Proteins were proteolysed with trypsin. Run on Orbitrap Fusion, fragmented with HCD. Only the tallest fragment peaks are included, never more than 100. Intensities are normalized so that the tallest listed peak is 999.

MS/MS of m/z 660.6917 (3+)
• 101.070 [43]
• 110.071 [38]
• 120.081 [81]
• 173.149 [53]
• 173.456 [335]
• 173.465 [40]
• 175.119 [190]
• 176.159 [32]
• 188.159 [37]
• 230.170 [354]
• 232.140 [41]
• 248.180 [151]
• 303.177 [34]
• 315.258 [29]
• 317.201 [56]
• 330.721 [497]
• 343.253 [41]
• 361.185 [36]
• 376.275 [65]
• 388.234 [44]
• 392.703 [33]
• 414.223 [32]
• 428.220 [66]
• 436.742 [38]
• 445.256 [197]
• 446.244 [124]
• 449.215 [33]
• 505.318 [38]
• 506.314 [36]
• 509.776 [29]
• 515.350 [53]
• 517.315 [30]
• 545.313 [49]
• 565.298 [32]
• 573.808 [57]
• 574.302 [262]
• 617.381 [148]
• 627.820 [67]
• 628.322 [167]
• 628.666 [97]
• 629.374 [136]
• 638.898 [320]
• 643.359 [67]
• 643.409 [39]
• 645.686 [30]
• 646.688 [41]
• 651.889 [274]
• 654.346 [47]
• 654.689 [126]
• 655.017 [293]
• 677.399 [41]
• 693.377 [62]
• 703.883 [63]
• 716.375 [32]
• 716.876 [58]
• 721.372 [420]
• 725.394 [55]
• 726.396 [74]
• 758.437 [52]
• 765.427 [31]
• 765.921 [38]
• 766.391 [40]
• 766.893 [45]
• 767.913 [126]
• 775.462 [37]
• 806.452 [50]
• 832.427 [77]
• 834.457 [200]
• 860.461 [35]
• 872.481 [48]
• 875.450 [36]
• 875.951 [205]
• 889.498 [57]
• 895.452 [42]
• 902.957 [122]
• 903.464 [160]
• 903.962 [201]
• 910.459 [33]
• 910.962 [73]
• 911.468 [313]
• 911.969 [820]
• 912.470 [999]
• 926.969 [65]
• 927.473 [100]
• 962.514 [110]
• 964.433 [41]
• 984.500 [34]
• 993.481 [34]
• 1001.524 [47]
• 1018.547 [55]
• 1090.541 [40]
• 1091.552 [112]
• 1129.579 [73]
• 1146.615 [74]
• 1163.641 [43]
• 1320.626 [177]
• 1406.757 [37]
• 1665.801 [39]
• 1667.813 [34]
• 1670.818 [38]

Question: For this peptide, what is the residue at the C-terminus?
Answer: Arginine, symbol R.

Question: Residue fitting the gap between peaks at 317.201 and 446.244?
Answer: Spacing 129.043 -> glutamate (E), residue mass 129.043.

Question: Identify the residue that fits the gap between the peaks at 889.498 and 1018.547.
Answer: The separation is 129.049, consistent with glutamate (E) at residue mass 129.043.

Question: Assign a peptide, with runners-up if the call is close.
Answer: (tmt)-SEQFIQENDQK(tmt)R [high, 99%]

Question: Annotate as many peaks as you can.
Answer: 175.119 y1, 330.721 y3^2, 775.462 y4, 388.234 y4^2, 889.498 y5, 445.256 y5^2, 1018.547 y6, 509.776 y6^2, 1146.615 y7, 573.808 y7^2, 1406.757 y9, 703.883 y9^2, 767.913 y10^2, 832.427 y11^2, 317.201 b1, 446.244 b2, 574.302 b3, 721.372 b4, 834.457 b5, 962.514 b6, 1091.552 b7, 1320.626 b9, 515.350 y2-NH3, 643.409 y3-NH3, 758.437 y4-NH3, 872.481 y5-NH3, 436.742 y5-NH3^2, 1001.524 y6-NH3, 1129.579 y7-NH3, 565.298 y7-NH3^2, 693.377 a4, 654.689 p-H2O^3, 655.017 p-NH3^3, 101.070 Q immonium, 120.081 F immonium, 230.170 intact tag

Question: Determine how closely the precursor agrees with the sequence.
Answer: The m/z calculates to 660.6899, so the error is +2.8 ppm.

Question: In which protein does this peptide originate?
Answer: Coiled-coil domain-containing protein 42 (CCDC42, Q96M95), residues 93 to 104.